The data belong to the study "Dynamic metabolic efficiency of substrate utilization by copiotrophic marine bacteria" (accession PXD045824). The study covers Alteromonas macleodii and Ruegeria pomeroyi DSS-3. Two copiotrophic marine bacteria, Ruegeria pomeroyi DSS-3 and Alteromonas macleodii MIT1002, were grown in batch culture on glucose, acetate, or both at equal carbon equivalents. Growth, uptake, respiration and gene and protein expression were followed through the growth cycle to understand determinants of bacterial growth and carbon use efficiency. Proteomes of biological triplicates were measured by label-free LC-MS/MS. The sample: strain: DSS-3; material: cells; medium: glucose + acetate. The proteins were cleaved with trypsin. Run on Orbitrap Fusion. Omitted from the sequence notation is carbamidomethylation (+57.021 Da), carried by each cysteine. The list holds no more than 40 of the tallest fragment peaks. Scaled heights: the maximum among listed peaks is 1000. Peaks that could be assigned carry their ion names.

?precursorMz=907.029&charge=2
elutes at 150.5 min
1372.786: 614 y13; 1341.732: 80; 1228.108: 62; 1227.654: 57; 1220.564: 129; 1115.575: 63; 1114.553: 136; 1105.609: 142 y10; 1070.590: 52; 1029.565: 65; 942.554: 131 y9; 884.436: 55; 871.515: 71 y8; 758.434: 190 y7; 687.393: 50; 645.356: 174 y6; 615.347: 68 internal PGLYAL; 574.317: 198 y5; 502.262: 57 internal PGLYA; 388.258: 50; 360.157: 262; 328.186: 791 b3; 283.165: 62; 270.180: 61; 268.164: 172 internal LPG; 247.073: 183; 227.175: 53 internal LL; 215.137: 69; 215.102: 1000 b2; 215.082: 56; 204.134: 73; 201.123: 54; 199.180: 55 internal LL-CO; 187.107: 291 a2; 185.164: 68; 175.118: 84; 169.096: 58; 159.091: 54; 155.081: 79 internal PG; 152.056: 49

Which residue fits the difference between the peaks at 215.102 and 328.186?
The observed gap, 113.084, agrees with the residue mass of leucine or isoleucine (L/I), 113.084.

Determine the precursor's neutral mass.
Subtract 1.00728 from the m/z and multiply the result by 2: 1812.043 Da.

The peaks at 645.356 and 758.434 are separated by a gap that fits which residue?
Gap: 113.078 | Match: leucine or isoleucine (L/I) | Residue mass: 113.084

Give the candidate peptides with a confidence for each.
DVLLPGLYALLAGLEQK
Confidence: confident
Other possibilities: -